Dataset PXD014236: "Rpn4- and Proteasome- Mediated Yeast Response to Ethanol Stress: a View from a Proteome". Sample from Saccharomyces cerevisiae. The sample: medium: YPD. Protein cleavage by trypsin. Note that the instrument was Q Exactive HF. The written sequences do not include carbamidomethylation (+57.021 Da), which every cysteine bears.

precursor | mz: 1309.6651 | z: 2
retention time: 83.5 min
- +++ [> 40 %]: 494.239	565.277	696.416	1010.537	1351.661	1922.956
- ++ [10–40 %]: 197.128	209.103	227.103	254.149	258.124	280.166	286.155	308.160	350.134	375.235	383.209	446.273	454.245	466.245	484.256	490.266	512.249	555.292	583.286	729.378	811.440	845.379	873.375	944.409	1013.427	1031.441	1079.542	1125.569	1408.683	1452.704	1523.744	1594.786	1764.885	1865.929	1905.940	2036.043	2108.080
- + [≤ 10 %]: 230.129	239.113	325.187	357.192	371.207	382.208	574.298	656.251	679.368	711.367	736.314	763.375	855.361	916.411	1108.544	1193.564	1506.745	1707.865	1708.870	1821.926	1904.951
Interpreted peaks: y3 at 375.24; y4 at 446.27; y6 at 696.42; y7 at 811.44; y9 at 1010.54; y10 at 1125.57; y12 at 1351.66; y13 at 1452.70; y14 at 1523.74; y15 at 1594.79; y16 at 1707.87; y17 at 1764.89; y18 at 1865.93; y19 at 1922.96; y20 at 2036.04; b2 at 227.10; b4 at 512.25; b5 at 583.29; y10-NH3 at 1108.54; y19-H2O at 1904.95; y19-NH3 at 1905.94; b3-H2O at 308.16; b4-H2O at 494.24; b5-H2O at 565.28; a4 at 484.26; a5 at 555.29; int. PV at 197.13; int. HA at 209.10; int. WA-CO at 230.13; int. WA at 258.12; int. VW at 286.16; int. VWA at 357.19; int. WAI at 371.21; int. PVW at 383.21; int. PVWA at 454.25; int. PEDAQD at 656.25; y16 iso1 at 1708.87
Shortlist:
- EPVWAIGTGLAATPEDAQDIHASIR (confidence 99%)
Calculated monoisotopic mass: 2617.3136 Da | Bond coverage: 17 of 24 | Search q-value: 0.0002 | Observed mass: 2617.316 Da | Order taken from the database: E1-P2, V3-W4, P14-E15, A17-Q18, I20-H21, S23-R25